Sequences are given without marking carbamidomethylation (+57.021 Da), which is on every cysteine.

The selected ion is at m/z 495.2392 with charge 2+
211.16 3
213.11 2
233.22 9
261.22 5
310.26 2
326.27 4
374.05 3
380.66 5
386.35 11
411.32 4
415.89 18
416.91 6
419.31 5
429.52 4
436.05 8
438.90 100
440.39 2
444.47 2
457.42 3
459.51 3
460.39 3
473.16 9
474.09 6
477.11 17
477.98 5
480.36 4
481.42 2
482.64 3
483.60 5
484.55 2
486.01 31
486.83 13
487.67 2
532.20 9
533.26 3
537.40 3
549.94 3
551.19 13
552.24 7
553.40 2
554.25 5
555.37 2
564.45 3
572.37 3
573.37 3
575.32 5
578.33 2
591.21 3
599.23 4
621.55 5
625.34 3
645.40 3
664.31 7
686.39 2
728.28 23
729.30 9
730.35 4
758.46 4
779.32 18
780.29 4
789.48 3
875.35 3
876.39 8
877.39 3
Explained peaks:
211.16	b2
326.27	b3
436.05	y3
438.90	y7(2+)
486.01	precursor-H2O(2+)
551.19	y4
554.25	b5
555.37	b5 iso1
664.31	y5
779.32	y6
780.29	y6 iso1
876.39	y7
877.39	y7 iso1
Call: LPDLDTCR (0.99)
Modified residues: only the fixed ones
Molecular formula: C40H68N12O15S
Monoisotopic mass: 988.4648 Da
Error: -0.9 ppm
Intensity explained: 44%
Observed mass: 988.464 Da
Stretches of unproven order: T6-R8

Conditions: The sample under study is from Magallana gigas. The sample: material: gill mitochondria; extract: phosphoprotein-enriched mitochondrial proteins. Proteolysis was carried out with trypsin. Fragment masses are of low resolution, good to about 0.5 m/z.